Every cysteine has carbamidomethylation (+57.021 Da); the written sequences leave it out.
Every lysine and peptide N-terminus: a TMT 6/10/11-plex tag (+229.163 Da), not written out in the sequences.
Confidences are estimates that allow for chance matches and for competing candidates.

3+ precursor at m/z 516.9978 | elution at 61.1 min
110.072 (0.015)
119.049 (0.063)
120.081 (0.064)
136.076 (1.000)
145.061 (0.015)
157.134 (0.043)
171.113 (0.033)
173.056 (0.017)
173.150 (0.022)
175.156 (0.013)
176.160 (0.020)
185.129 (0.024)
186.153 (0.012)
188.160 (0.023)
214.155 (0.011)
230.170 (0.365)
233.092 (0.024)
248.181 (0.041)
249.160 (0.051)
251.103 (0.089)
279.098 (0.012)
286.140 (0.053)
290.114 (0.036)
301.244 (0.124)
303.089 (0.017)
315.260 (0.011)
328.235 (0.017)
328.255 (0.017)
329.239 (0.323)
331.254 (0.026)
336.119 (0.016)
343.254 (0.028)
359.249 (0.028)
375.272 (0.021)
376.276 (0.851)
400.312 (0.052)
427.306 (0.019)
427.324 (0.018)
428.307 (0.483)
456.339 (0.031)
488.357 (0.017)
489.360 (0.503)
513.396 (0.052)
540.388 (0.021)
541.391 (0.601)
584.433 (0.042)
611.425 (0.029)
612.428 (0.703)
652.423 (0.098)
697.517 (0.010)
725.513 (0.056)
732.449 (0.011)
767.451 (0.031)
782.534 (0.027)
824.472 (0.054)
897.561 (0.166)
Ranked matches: {"VVLALGDYLK": 0.99}
Modifications: only the fixed ones; Calculated mass: 1547.9693 Da; Matched intensity: 90%; Bond coverage: 9 of 9; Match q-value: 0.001; Protein: RNA helicase (Q2PZH3); Order not shown by the fragments: none
Explained peaks:
110.072 (0.015) unknown
119.049 (0.063) unknown
120.081 (0.064) unknown
136.076 (1.000) Imm-Y
145.061 (0.015) internal-GD-CO
157.134 (0.043) internal-LA-CO
171.113 (0.033) internal-LG
173.056 (0.017) internal-GD
173.150 (0.022) unknown
175.156 (0.013) unknown
176.160 (0.020) unknown
185.129 (0.024) internal-LA
186.153 (0.012) unknown
188.160 (0.023) unknown
214.155 (0.011) unknown
230.170 (0.365) cleaved tag
233.092 (0.024) unknown
248.181 (0.041) unknown
249.160 (0.051) unknown
251.103 (0.089) internal-DY-CO
279.098 (0.012) internal-DY
286.140 (0.053) internal-LGD
290.114 (0.036) unknown
301.244 (0.124) a1
303.089 (0.017) unknown
315.260 (0.011) unknown
328.235 (0.017) unknown
328.255 (0.017) unknown
329.239 (0.323) b1
331.254 (0.026) unknown
336.119 (0.016) internal-GDY
343.254 (0.028) unknown
359.249 (0.028) y1-NH3
375.272 (0.021) unknown
376.276 (0.851) y1
400.312 (0.052) a2
427.306 (0.019) unknown
427.324 (0.018) unknown
428.307 (0.483) b2
456.339 (0.031) unknown
488.357 (0.017) unknown
489.360 (0.503) y2
513.396 (0.052) a3
540.388 (0.021) unknown
541.391 (0.601) b3
584.433 (0.042) a4
611.425 (0.029) unknown
612.428 (0.703) b4
652.423 (0.098) y3
697.517 (0.010) a5
725.513 (0.056) b5
732.449 (0.011) unknown
767.451 (0.031) y4
782.534 (0.027) b6
824.472 (0.054) y5
897.561 (0.166) b7

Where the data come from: Sample: Plasmodium falciparum. The sample: run type: fraction series; material: live cells; treatment: SC83288 dose series and vehicle (DMSO); thermal challenge temperature: 37 °C; TMT channels: 10-point SC83288 concentration range and DMSO; fraction: 8. The enzyme used for digestion was trypsin. Spectra were acquired by HCD fragmentation; the instrument was Q Exactive.